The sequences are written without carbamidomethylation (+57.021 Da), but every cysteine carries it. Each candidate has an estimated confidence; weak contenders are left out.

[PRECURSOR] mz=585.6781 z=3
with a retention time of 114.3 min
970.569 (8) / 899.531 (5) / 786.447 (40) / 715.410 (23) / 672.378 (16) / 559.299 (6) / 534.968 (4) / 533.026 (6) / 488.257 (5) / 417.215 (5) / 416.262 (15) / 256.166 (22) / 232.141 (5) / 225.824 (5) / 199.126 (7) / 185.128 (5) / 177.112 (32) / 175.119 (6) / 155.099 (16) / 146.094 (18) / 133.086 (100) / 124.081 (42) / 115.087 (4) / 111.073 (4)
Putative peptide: AAIITAMIAIAEGIAIGR - almost certain, 99%
Calculated mass: 1754.0124 Da; Error: +0.0 ppm; Bond coverage: 9 of 17; Protein match: STAS domain-containing protein (A0A3Q7J3A4); Position in protein: 809-826; Stretches of unproven order: A1-I3, I4-M7, E12-I14, A15-I16
Marked peaks:
a2: 115.087
y1: 175.119
y2: 232.141
b3: 256.166
y4: 416.262
int ITAM: 417.215
b7: 672.378
y7: 715.410
y8: 786.447
y9: 899.531
y10: 970.569

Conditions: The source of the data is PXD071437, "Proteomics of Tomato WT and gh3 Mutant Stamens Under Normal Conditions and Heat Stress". Taxonomy: Solanum lycopersicum. Enzymatic digestion was performed using trypsin. Instrument used: Q Exactive.